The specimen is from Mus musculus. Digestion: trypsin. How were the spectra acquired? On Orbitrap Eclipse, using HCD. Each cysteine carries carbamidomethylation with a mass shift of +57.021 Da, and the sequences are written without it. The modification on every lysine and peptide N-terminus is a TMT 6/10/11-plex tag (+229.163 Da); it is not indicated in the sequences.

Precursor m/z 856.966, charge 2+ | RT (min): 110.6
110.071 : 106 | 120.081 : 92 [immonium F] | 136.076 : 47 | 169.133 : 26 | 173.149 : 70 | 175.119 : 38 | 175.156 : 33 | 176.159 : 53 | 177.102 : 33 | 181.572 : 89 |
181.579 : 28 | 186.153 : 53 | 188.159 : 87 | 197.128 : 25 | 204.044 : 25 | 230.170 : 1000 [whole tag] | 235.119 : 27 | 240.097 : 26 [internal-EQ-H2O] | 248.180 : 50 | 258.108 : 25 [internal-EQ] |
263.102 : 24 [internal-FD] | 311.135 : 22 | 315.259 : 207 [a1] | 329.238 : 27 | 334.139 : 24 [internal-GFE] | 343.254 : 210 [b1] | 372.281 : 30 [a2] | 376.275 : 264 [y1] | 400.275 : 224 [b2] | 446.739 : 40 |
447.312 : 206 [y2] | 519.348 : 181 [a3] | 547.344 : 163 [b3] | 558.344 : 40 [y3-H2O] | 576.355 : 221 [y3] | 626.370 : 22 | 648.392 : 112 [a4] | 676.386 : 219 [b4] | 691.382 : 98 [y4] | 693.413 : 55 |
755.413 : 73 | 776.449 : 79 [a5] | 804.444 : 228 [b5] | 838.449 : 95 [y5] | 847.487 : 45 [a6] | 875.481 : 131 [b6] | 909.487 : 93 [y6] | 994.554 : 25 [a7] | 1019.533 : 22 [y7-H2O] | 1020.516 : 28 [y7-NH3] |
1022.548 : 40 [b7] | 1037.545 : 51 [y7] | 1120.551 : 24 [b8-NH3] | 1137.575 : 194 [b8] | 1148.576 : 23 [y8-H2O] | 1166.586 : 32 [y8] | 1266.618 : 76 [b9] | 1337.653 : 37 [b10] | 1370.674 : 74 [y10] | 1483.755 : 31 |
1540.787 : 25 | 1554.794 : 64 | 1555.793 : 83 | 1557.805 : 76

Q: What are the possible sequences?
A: LGFEQAFDEAK, probability 99%